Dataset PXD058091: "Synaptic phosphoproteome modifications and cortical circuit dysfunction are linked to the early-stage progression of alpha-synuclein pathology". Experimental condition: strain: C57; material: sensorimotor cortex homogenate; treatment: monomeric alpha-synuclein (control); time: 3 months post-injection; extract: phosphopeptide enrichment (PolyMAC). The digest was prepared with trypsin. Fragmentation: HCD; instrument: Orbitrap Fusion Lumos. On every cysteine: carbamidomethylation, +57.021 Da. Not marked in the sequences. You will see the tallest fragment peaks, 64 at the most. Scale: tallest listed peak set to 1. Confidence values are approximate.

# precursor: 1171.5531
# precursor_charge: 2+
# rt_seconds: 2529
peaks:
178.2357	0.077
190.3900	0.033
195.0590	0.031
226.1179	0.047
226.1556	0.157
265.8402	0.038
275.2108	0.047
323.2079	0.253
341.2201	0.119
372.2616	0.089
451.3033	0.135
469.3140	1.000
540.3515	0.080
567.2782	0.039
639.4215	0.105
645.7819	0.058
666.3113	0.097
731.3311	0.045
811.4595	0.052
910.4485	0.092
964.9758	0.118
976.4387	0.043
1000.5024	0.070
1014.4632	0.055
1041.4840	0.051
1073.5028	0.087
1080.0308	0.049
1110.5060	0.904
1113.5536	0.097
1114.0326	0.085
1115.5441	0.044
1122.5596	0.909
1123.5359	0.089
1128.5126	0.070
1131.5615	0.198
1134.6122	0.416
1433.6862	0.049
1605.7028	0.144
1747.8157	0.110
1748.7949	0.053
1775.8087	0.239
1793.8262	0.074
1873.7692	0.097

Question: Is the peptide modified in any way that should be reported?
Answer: Yes. Modification list: phosphorylation on S10.

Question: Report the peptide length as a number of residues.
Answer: Residues: 21.

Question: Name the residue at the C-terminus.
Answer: Lysine, i.e. K.

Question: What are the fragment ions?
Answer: 275.2108 [y2], 372.2616 [y3], 469.3140 [y4], 540.3515 [y5], 639.4215 [y6], 811.4595 [y8], 1134.6122 [y11], 910.4485 [b8], 1041.4840 [b9], 1873.7692 [b17], 451.3033 [y4-H2O], 964.9758 [y18-H3PO4++], 1000.5024 [y19-H3PO4++], 1110.5060 [b10-H3PO4], 1605.7028 [b15-H3PO4], 1775.8087 [b17-H3PO4], 1122.5596 [precursor-H3PO4++], 226.1556 [internal PK], 323.2079 [internal PPK]

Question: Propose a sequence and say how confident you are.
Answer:
1) IMAPPERDMS[Phospho]PPEGDVAPPKK, probability 99%